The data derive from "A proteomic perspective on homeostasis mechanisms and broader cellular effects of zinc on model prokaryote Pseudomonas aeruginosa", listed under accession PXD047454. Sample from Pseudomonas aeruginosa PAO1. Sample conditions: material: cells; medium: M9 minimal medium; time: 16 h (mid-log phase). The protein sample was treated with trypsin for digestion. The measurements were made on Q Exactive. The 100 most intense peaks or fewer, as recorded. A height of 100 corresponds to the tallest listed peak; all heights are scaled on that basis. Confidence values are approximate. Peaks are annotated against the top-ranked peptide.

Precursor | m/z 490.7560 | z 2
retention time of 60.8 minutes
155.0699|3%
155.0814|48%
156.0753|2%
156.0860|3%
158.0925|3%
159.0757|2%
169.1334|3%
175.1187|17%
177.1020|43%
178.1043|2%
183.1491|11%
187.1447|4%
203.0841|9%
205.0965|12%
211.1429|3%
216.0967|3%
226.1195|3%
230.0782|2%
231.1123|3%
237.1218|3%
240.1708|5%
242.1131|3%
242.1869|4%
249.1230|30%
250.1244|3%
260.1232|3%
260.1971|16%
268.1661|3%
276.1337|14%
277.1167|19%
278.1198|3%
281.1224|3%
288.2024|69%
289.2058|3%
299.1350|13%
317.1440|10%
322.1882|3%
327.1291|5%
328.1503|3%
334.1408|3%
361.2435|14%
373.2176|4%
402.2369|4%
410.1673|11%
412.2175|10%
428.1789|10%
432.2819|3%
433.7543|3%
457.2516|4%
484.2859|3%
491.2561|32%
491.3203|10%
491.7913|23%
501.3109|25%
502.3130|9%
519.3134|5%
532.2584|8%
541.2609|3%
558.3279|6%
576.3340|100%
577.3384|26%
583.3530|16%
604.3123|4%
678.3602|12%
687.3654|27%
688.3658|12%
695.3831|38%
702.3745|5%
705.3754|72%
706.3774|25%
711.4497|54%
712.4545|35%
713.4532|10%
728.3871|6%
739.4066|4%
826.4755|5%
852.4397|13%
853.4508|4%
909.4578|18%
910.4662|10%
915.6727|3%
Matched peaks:
  260.20 y2
  361.24 y3
  432.28 y4
  519.31 y5
  576.33 y6
  705.38 y7
  852.44 y8
  909.46 y9
  276.13 b3
  242.19 y2-H2O
  558.33 y6-H2O
  687.37 y7-H2O
  216.10 GSA internal
  242.11 SAT-H2O internal
  260.12 SAT internal
  317.14 GSAT internal
  334.14 GFE internal
  577.34 y6 iso1
  688.37 y7-H2O iso1
  706.38 y7 iso1
  853.45 y8 iso1
  910.47 y9 iso1
Candidates:
1. AGFEGSATLK (0.99)
Modified residues: none; Calculated mass: 979.4975 Da; Share of listed intensity explained: 36%; Cleavages seen: 8 of 9; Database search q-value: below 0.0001; Residues whose order the peaks leave open: L9-K10